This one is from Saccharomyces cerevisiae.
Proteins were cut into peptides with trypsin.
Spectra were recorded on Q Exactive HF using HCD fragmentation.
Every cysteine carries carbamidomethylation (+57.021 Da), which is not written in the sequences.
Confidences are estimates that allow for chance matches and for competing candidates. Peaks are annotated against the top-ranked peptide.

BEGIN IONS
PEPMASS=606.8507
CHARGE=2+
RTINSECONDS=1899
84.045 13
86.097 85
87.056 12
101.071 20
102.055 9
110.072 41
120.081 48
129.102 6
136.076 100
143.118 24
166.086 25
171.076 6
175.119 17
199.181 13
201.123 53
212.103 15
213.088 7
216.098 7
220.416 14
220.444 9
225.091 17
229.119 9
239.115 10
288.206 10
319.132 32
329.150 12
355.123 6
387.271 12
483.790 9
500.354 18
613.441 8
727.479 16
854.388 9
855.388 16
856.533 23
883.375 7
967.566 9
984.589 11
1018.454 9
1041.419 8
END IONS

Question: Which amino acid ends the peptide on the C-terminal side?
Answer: Arginine, i.e. R.

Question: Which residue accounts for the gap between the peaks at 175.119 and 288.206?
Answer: Gap: 113.087 | Match: leucine or isoleucine (L/I) | Residue mass: 113.084

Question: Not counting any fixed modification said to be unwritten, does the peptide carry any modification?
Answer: The answer is no.

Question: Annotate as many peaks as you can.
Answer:
m/z 84.045: E-H2O immonium
m/z 86.097: L/I immonium
m/z 87.056: N immonium
m/z 101.071: Q immonium
m/z 102.055: E immonium
m/z 175.119: y1
m/z 201.123: a2
m/z 229.119: b2
m/z 288.206: y2
m/z 387.271: y3
m/z 483.790: y8-H2O++
m/z 500.354: y4
m/z 613.441: y5
m/z 727.479: y6
m/z 856.533: y7
m/z 967.566: y8-NH3
m/z 984.589: y8

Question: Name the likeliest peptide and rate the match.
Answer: DLQENLLVLR
Certainty: 99%

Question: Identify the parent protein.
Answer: DNA-directed RNA polymerase II subunit RPB1 (RPO21, P04050), residues 992 to 1001.

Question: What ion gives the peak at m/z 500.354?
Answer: Assignment for m/z 500.354: y4, i.e. the last 4 residues (LVLR), charge 1+.

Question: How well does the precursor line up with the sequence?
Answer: The calculated value is m/z 606.8510, and the resulting error is -0.4 ppm.